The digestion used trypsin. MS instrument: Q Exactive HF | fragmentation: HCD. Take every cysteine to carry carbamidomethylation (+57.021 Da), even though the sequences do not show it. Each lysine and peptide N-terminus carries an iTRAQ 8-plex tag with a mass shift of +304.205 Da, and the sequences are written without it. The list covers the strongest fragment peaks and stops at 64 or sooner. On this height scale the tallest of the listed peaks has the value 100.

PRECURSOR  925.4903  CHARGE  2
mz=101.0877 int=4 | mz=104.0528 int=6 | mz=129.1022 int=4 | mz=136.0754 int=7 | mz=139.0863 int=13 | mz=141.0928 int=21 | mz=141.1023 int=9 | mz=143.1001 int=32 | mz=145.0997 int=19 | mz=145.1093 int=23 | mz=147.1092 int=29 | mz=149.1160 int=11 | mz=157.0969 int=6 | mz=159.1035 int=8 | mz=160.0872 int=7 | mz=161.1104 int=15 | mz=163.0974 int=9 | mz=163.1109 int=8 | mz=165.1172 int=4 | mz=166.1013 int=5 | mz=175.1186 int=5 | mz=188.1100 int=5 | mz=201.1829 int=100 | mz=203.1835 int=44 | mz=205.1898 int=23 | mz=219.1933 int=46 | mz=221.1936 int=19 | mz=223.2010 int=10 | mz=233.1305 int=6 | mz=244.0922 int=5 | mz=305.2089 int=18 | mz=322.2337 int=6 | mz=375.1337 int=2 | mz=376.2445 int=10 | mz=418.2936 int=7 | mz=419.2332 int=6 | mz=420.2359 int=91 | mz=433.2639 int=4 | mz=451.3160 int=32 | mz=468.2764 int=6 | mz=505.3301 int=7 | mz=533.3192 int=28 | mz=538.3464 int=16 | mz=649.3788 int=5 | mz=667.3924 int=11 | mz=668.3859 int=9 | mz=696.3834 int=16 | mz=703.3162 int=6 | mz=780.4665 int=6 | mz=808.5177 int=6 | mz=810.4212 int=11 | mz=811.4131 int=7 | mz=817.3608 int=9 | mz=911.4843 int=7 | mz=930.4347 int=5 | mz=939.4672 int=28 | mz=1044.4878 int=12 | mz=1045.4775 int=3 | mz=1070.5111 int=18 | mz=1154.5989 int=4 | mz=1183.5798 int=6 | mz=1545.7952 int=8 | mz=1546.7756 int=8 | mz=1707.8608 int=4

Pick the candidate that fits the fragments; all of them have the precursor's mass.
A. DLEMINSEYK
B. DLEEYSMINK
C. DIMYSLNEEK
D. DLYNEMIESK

Select D (DLYNEMIESK). Series b and y, matched ions: 3 for A, 3 for B, 3 for C and 12 for D.

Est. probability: 99%
Interpreted peaks: b1+ 420.2359, y1+ 451.3160, b5+ 939.4672, b2+ 533.3192, cleaved tag 305.2089, b6+ 1070.5111, y2+ 538.3464, b3+ 696.3834, b4+ 810.4212, y3+ 667.3924, a3+ 668.3859, a2+ 505.3301, imm(Y) 136.0754, y4+ 780.4665, b7+ 1183.5798, imm(M) 104.0528, y3-H2O+ 649.3788, y7+ 1154.5989, internal NEM 375.1337